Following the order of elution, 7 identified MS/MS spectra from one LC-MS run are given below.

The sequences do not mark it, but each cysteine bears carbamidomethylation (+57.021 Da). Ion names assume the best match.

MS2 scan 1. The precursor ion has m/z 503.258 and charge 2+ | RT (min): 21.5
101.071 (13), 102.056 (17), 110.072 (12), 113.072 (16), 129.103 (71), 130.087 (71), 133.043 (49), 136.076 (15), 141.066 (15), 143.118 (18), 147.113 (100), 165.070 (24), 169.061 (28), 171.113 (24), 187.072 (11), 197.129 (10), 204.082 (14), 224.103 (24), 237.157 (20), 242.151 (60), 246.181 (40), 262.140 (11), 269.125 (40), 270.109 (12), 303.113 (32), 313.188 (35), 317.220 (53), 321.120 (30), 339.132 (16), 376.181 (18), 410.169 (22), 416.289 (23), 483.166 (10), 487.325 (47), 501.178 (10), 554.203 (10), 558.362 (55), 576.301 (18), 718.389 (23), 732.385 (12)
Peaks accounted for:
147.113	y1 +K
246.181	y2 +V
317.220	y3 +A
416.289	y4 +V
487.325	y5 +A
558.362	y6 +A
718.389	y7 +C
187.072	b2 +EG
129.103	y1-18
130.087	y1-17
169.061	b2-18
270.109	b3-18
501.178	b5-18
102.056	a1
143.118	int. AV-28
171.113	int. AV
242.151	int. AAV
303.113	int. CAA
313.188	int. AAVA
133.043	imm(C(cam))
Best match: EGTCAAVAVK, probability 99%

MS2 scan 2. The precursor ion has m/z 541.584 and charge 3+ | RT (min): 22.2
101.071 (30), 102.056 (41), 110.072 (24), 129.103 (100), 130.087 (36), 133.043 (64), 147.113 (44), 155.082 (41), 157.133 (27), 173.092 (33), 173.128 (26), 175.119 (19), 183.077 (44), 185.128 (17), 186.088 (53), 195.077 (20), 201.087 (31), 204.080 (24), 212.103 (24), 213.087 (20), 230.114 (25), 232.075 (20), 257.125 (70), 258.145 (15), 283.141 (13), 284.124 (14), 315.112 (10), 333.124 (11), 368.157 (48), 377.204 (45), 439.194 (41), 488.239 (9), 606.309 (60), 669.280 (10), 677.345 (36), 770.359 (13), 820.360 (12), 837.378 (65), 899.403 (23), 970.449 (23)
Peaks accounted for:
147.113	y1 +K
377.204	y3 +TE
606.309	y5 +TQ
677.345	y6 +A
837.378	y7 +C
201.087	b2 +EA
129.103	y1-18
130.087	y1-17
258.145	y2-18
488.239	y4-17
183.077	b2-18
368.157	b4-18
439.194	b5-18
669.280	b7-18
102.056	a1
173.092	a2
230.114	a3
186.088	int. GQ
204.080	int. CA-28
232.075	int. CA
257.125	int. AGQ
315.112	int. CAT-18
333.124	int. CAT
101.071	imm(Q)
133.043	imm(C(cam))
Best match: EAGQAETVCATQTEK, probability 90%

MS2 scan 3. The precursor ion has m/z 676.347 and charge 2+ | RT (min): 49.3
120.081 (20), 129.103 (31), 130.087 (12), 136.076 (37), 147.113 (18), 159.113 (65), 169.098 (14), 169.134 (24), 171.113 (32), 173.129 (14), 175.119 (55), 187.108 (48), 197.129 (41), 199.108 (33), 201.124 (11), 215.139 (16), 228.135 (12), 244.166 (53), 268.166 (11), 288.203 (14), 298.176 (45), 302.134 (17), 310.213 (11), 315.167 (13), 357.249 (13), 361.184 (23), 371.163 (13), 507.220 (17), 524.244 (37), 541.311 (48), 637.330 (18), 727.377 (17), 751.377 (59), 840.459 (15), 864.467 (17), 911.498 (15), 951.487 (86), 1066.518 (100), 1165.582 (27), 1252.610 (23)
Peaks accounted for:
175.119	y1 +R
361.184	y3 +GE
524.244	y4 +Y
637.330	y5 +I
751.377	y6 +N
864.467	y7 +L
951.487	y8 +S
1066.518	y9 +D
1165.582	y10 +V
1252.610	y11 +S
187.108	b2 +VS
507.220	y4-17
169.098	b2-18
268.166	b3-18
159.113	a2
173.129	int. SL-28
201.124	int. SL
228.135	int. LN
302.134	int. SVD
315.167	int. SLN
136.076	imm(Y)
Best match: VSVDSLNIYGER, probability 99%

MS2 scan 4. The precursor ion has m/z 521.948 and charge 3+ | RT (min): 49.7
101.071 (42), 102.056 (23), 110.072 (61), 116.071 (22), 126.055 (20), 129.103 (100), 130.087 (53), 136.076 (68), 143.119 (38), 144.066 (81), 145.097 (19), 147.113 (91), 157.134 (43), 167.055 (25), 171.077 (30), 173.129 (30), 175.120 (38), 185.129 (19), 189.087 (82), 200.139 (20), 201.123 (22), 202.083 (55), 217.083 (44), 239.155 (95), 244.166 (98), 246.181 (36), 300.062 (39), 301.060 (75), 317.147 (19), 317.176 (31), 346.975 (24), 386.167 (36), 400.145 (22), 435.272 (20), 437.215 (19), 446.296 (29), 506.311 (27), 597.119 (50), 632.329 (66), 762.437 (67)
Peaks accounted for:
147.113	y1 +K
246.181	y2 +V
446.296	y4 +SI
762.437	y7 +STQ
217.083	b2 +DT
129.103	y1-18
130.087	y1-17
400.145	b4-18
189.087	a2
317.147	int. STQ
101.071	imm(Q)
Best match: DTSNLTGLSTQSIVK, probability 90%

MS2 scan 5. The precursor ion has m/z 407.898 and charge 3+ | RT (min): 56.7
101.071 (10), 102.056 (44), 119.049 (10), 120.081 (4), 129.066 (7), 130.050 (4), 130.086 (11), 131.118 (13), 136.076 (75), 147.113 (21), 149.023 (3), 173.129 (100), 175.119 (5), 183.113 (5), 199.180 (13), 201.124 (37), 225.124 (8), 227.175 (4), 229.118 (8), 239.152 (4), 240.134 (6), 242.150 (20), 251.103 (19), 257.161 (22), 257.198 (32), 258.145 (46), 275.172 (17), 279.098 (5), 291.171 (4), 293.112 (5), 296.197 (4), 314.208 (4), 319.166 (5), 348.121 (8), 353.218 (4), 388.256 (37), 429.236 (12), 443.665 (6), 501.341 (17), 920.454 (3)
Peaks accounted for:
147.113	y1 +K
275.172	y2 +Q
388.256	y3 +L
501.341	y4 +I
201.124	b2 +SL
314.208	b3 +I
429.236	b4 +D
130.086	y1-17
257.161	y2-18
258.145	y2-17
183.113	b2-18
296.197	b3-18
173.129	a2
199.180	int. LI-28
227.175	int. LI
229.118	int. ID
242.150	int. LQ
251.103	int. DY-28
279.098	int. DY
293.112	int. YE
101.071	imm(Q)
102.056	imm(E)
136.076	imm(Y)
Best match: SLIDYEILQK, probability 99%

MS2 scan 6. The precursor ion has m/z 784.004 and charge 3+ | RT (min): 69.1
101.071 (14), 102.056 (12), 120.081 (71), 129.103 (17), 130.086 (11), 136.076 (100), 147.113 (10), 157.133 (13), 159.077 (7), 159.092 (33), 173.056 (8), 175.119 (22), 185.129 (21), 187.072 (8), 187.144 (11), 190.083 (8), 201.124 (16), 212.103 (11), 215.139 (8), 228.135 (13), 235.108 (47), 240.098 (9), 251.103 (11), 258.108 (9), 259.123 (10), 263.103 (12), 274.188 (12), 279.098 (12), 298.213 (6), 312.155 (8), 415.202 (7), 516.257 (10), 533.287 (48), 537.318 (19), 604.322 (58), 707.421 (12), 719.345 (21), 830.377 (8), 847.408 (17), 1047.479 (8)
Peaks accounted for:
175.119	y1 +R
533.287	y4 +PNF
604.322	y5 +A
719.345	y6 +D
847.408	y7 +Q
1047.479	y9 +AE
263.103	b2 +DF
516.257	y4-17
830.377	y7-17
415.202	y7-18^2+
235.108	a2
157.133	int. LA-28
159.077	int. AD-28
185.129	int. LA
187.072	int. AD
212.103	int. PN
228.135	int. NL
240.098	int. EQ-18
251.103	int. YD-28
258.108	int. EQ
279.098	int. YD
101.071	imm(Q)
102.056	imm(E)
120.081	imm(F)
136.076	imm(Y)
Best match: DFYDNLAADYDAEQDAPNFR, probability 90%

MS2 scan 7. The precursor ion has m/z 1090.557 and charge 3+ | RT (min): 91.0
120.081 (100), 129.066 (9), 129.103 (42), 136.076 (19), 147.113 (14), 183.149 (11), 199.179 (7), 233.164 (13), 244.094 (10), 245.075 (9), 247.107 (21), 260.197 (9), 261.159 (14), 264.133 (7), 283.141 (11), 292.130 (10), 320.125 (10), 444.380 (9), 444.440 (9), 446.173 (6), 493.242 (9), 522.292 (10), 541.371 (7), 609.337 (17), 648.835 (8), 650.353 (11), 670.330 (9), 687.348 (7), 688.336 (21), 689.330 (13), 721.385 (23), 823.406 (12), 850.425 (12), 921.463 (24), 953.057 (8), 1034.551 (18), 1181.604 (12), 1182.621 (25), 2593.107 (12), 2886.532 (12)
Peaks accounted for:
147.113	y1 +K
260.197	y2 +I
522.292	y4 +DF
650.353	y6 +GA
721.385	y7 +A
850.425	y8 +E
921.463	y9 +A
1034.551	y10 +L
1181.604	y11 +F
292.130	b2 +QY
129.103	y1-18
446.173	b4-18
687.348	b6-18
688.336	b6-17
648.835	b13-17^2+
264.133	a2
129.066	int. GA
233.164	int. FI-28
244.094	int. GAD
245.075	int. DE
261.159	int. FI
320.125	int. DGF
120.081	imm(F)
136.076	imm(Y)
Best match: QYGDKIPIGAGNVVDEDGFIFLAEAGADFIK, probability 90%

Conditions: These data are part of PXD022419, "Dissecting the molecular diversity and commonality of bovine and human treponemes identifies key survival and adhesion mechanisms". Proteolysis: trypsin. MS instrument: Q Exactive.